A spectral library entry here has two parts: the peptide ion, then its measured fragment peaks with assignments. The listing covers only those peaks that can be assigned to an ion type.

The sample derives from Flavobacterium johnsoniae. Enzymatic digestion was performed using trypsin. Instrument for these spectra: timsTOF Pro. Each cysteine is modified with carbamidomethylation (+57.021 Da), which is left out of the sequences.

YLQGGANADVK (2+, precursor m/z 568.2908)
246.180 4 y2
249.159 31 a2
277.152 14 b2
361.206 3 y3
400.184 4 internal NADV
405.212 3 b3
430.217 4 y9(2+)
430.716 5 y9(2+) M+1
432.245 7 y4
462.226 3 b4
529.252 4 y5-NH3
546.283 19 y5
559.780 4 p-NH3(2+)
674.341 12 y7
731.368 100 y8
841.416 59 y9-H2O
842.400 46 y9-NH3
859.426 84 y9
972.509 8 y10
How sure: very strong, 99%